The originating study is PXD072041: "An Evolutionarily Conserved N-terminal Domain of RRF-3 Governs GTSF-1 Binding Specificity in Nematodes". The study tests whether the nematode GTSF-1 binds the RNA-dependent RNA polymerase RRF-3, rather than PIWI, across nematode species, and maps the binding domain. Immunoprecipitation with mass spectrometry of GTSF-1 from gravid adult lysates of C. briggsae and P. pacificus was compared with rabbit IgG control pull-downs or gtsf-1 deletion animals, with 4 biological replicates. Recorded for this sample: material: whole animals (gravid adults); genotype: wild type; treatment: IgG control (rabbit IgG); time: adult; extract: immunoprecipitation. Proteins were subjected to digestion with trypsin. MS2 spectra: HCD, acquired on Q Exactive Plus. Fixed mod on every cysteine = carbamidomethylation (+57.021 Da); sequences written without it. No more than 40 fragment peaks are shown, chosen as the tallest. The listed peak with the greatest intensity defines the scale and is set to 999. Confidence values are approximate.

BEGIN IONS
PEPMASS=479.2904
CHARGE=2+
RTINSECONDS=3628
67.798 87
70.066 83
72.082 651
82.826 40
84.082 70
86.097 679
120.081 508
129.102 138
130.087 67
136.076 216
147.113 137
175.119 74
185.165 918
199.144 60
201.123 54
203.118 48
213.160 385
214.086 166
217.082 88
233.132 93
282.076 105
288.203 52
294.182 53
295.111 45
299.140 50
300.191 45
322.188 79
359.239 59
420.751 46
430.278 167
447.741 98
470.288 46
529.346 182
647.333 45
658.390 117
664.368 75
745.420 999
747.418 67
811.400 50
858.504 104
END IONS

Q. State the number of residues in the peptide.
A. Peptide length = 9 residues.

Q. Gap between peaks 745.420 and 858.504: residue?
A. That is a gap of 113.084, so it matches leucine or isoleucine (L/I) (residue mass 113.084).

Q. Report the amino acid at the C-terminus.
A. It is arginine (R).

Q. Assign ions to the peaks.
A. 175.119 y1 | 288.203 y2 | 359.239 y3 | 430.278 y4 | 529.346 y5 | 658.390 y6 | 745.420 y7 | 858.504 y8 | 213.160 b2 | 300.191 b3 | 420.751 y8-H2O++ | 185.165 a2 | 470.288 prec-H2O++ | 201.123 int(LS) | 217.082 int(SE) | 72.082 V immonium | 86.097 L/I immonium

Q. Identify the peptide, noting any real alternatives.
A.
1) VLSEVAALR [99%]